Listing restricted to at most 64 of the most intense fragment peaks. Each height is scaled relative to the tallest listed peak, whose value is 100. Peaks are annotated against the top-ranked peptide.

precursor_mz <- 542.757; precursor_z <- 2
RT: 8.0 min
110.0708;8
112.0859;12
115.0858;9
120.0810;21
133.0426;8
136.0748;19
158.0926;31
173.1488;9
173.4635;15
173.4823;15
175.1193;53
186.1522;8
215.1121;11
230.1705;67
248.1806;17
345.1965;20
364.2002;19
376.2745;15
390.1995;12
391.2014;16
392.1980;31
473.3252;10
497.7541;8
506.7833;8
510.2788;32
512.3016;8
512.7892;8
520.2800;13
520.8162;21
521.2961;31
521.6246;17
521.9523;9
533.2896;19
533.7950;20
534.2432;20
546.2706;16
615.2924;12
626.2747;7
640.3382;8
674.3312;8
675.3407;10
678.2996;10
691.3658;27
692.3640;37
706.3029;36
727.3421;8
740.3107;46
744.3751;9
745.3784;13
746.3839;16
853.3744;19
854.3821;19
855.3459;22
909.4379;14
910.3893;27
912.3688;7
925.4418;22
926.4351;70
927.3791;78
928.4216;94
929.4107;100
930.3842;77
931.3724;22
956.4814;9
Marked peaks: 112.0859 is imm. R-NH3, 120.0810 is imm. F, 133.0426 is imm. C(cam), 158.0926 is y1-NH3, 175.1193 is y1, 215.1121 is y2-NH3, 230.1705 is whole tag, 345.1965 is b1, 534.2432 is precursor-NH3 2+, 546.2706 is b3, 626.2747 is y5, 706.3029 is b4, 740.3107 is y6, 853.3744 is b5, 854.3821 is b5 M+1, 910.3893 is b6
Potential peptides: {"(tmt)-DNSC(cam)FGR": "99%"}
Formula: C41[13C]4H70N13[15N]O15S | Bond coverage: 6 of 6 | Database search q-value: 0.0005

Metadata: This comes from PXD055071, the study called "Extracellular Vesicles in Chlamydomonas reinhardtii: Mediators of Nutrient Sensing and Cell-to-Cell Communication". Derived from Chlamydomonas reinhardtii. Digestion of the proteins employed trypsin. The fragmentation method was HCD, and the measurements were made on Orbitrap Fusion.